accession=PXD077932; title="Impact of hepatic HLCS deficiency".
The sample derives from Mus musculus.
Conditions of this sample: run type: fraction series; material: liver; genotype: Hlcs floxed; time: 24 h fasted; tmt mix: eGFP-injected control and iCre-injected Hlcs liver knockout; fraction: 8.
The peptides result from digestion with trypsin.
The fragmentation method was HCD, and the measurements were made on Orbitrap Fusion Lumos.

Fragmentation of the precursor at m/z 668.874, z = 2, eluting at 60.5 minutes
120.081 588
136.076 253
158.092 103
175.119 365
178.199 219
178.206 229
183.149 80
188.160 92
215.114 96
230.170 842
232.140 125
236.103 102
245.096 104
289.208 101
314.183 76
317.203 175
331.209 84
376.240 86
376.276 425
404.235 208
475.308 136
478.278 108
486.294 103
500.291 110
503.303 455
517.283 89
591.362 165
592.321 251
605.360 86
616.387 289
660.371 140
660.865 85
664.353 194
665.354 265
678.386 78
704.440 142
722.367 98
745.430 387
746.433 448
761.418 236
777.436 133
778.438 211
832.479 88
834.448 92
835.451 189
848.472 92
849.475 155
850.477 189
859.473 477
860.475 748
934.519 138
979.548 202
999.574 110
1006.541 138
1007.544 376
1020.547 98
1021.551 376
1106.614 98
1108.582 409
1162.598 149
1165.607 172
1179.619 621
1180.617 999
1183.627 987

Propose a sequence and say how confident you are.
(+229.16)-SSVLENFVGR (prob. 0.99)

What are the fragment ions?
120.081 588 immonium F
136.076 253 ?
158.092 103 y1-NH3
175.119 365 y1
178.199 219 ?
178.206 229 ?
183.149 80 ?
188.160 92 ?
215.114 96 y2-NH3
230.170 842 tag ion
232.140 125 y2
236.103 102 ?
245.096 104 ?
289.208 101 a1
314.183 76 y3-NH3
317.203 175 b1
331.209 84 y3
376.240 86 a2
376.276 425 ?
404.235 208 b2
475.308 136 a3
478.278 108 y4
486.294 103 ?
500.291 110 ?
503.303 455 b3
517.283 89 ?
591.362 165 ?
592.321 251 y5
605.360 86 ?
616.387 289 b4
660.371 140 ?
660.865 85 ?
664.353 194 ?
665.354 265 ?
678.386 78 ?
704.440 142 ?
722.367 98 ?
745.430 387 b5
746.433 448 ?
761.418 236 ?
777.436 133 ?
778.438 211 ?
832.479 88 ?
834.448 92 y7
835.451 189 ?
848.472 92 ?
849.475 155 ?
850.477 189 ?
859.473 477 b6
860.475 748 ?
934.519 138 ?
979.548 202 ?
999.574 110 ?
1006.541 138 b7
1007.544 376 ?
1020.547 98 y9
1021.551 376 ?
1106.614 98 ?
1108.582 409 ?
1162.598 149 ?
1165.607 172 ?
1179.619 621 ?
1180.617 999 ?
1183.627 987 ?

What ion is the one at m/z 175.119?
The signal at m/z 175.119 corresponds to y1, namely the last residue (R), charge 1+.